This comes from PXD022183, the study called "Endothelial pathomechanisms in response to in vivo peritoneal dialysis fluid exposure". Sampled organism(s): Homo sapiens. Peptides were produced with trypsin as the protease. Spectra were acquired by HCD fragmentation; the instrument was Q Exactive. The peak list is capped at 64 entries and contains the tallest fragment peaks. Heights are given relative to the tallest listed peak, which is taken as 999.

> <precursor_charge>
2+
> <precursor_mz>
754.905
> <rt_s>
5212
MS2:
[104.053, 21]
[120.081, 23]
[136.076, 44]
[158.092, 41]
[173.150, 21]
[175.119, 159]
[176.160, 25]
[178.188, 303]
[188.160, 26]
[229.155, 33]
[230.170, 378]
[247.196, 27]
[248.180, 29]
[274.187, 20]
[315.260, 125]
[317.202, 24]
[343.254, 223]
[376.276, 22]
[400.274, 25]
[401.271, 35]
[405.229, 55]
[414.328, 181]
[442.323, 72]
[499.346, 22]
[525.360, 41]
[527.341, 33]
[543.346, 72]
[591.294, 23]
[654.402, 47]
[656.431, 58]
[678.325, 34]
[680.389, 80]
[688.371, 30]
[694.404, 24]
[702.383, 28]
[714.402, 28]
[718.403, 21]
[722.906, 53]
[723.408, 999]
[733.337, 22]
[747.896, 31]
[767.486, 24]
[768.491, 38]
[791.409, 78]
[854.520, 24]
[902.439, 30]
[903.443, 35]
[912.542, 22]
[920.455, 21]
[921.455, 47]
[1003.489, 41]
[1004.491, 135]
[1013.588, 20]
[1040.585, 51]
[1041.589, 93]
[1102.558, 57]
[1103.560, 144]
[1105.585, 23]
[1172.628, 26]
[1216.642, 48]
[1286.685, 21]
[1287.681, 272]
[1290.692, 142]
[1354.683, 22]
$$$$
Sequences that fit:
#1 [TMT6plex]-LVM[Oxidation]ELSGEMVR (high, 99%)
Formula: C61[13C]4H114N15[15N]O20S2
Calculated mass: 1507.7941 Da
Cleavages seen: 9 of 10
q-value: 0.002
From protein: NADH dehydrogenase [ubiquinone] iron-sulfur protein 2, mitochondrial (NDUFS2, O75306)
Taxon: Homo sapiens
Measured neutral mass: 1507.795 Da
Order not shown by the fragments: G7-E8
Ions assigned:
m/z 104.053: imm(M)
m/z 158.092: y1-NH3
m/z 175.119: y1
m/z 230.170: whole tag
m/z 274.187: y2
m/z 315.260: a1
m/z 343.254: b1
m/z 405.229: y3
m/z 414.328: a2
m/z 442.323: b2
m/z 525.360: b3-CH4SO
m/z 591.294: y5
m/z 654.402: b4-CH4SO
m/z 678.325: y6
m/z 718.403: b4
m/z 722.906: precursor-CH4SO(2+)
m/z 767.486: b5-CH4SO
m/z 791.409: y7
m/z 854.520: b6-CH4SO
m/z 902.439: y8-H2O
m/z 920.455: y8
m/z 1003.489: y9-CH4SO
m/z 1040.585: b8-CH4SO
m/z 1102.558: y10-CH4SO